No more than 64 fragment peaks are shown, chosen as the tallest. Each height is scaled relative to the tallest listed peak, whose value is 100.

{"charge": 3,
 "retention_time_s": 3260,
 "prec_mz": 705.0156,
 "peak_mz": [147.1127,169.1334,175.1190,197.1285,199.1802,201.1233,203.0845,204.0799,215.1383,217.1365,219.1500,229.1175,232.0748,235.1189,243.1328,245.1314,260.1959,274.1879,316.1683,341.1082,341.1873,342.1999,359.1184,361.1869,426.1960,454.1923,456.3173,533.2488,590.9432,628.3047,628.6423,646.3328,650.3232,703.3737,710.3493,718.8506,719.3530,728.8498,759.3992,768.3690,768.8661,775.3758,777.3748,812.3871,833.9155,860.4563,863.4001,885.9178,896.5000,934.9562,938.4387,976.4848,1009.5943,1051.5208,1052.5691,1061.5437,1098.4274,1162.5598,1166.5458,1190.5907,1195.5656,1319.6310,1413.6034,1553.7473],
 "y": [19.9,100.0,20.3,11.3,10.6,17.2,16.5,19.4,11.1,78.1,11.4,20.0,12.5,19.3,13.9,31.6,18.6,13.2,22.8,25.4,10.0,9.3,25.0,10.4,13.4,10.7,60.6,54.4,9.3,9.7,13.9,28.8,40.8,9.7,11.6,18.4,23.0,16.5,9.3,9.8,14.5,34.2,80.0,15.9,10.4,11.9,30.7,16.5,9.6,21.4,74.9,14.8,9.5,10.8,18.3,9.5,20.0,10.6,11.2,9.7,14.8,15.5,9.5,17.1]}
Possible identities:
  LMAMIPHEESNTTSDPVIK (almost certain, 99%)
Mods: none | From protein: Achaete scute target 1 (A0A7M7QZ20) | Residues: 391-409 | Residues whose order the peaks leave open: L1-M2, S10-D15, P16-V17
Peak assignments: y(1)+ = 147.1127, a(2)+ = 217.1365, b(2)+ = 245.1314, y(2)+ = 260.1959, b(3)+ = 316.1683, y(4)+ = 456.3173, y(13)++ = 728.8498, y(14)-H2O++ = 768.3690, y(14)-NH3++ = 768.8661, y(14)++ = 777.3748, y(15)++ = 833.9155, y(17)++ = 934.9562, y(10)+ = 1061.5437, y(11)+ = 1190.5907, y(12)+ = 1319.6310, y(14)+ = 1553.7473
Another precursor seems to contribute: VFNAIC[Carbamidomethyl]SQVDVR (2+), giving y(1)+ = 175.1190, y(2)+ = 274.1879, b(3)+ = 361.1869, y(6)+ = 703.3737, y(7)+ = 863.4001, y(8)+ = 976.4848

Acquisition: The sample was taken from Nasonia vitripennis. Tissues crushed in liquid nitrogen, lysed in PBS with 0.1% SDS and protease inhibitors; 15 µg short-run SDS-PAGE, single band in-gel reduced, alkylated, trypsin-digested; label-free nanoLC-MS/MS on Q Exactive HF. Proteins were subjected to digestion with trypsin. Instrument for these spectra: Q Exactive HF.